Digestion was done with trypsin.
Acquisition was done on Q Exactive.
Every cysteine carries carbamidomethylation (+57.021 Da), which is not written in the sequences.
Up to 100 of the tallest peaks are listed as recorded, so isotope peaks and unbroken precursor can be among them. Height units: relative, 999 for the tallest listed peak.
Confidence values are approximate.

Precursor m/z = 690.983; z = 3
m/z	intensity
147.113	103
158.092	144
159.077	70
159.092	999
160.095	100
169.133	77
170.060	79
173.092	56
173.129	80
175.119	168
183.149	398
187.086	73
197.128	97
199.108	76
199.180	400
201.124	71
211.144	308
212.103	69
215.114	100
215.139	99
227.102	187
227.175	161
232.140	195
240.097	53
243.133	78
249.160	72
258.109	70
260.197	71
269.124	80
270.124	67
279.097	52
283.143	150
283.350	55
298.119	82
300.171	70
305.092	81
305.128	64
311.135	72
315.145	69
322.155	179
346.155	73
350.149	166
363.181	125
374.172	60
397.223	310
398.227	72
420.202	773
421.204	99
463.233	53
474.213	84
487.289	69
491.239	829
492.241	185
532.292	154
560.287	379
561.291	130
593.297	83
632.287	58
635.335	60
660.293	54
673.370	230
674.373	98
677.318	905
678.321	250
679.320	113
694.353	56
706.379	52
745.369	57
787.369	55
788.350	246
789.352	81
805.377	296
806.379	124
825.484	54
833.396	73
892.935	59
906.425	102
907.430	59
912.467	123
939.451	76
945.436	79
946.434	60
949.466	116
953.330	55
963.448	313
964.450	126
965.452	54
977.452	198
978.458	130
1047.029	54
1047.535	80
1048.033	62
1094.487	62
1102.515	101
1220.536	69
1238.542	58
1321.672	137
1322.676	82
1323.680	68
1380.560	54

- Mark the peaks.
  175.119 -> y1 +R, 232.140 -> y2 +G, 363.181 -> y3 +M, 420.202 -> y4 +G, 491.239 -> y5 +A, 677.318 -> y6 +W, 805.377 -> y7 +Q, 906.425 -> y8 +T, 963.448 -> y9 +G, 1094.487 -> y10 +M, 1238.542 -> y12 +SG, 211.144 -> b2 +PL, 397.223 -> b3 +W, 560.287 -> b4 +Y, 673.370 -> b5 +I, 833.396 -> b6 +C, 977.452 -> b8 +SG, 158.092 -> y1-NH3, 215.114 -> y2-NH3, 346.155 -> y3-NH3, 474.213 -> y5-NH3, 660.293 -> y6-NH3, 788.350 -> y7-NH3, 945.436 -> y9-H2O, 1220.536 -> y12-H2O, 1380.560 -> y13-H2O, 183.149 -> a2, 532.292 -> a4, 949.466 -> a8, 159.077 -> GT internal, 300.171 -> LW internal, 305.092 -> CSG internal, 315.145 -> QW internal, 322.155 -> WY-CO internal, 350.149 -> WY internal, 463.233 -> LWY internal, 159.092 -> Imm-W, 160.095 -> Imm-W isotope, 398.227 -> b3 isotope, 421.204 -> y4 isotope, 492.241 -> y5 isotope, 561.291 -> b4 isotope, 674.373 -> b5 isotope, 678.321 -> y6 isotope, 679.320 -> y6 2nd isotope, 789.352 -> y7-NH3 isotope, 806.379 -> y7 isotope, 907.430 -> y8 isotope, 946.434 -> y9-H2O isotope, 964.450 -> y9 isotope, 965.452 -> y9 2nd isotope, 978.458 -> b8 isotope

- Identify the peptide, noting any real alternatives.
  PLWYICSGMGTQWAGMGR (99%)

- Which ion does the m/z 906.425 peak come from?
  The ion y8 gives the peak at m/z 906.425; it corresponds to the last 8 residues (TQWAGMGR), charge 1+.

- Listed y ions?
  y1, y2, y3, y4, y5, y6, y7, y8, y9, y10 and y12.

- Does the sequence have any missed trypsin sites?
  Count: 0.

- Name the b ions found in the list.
  b2, b3, b4, b5, b6 and b8.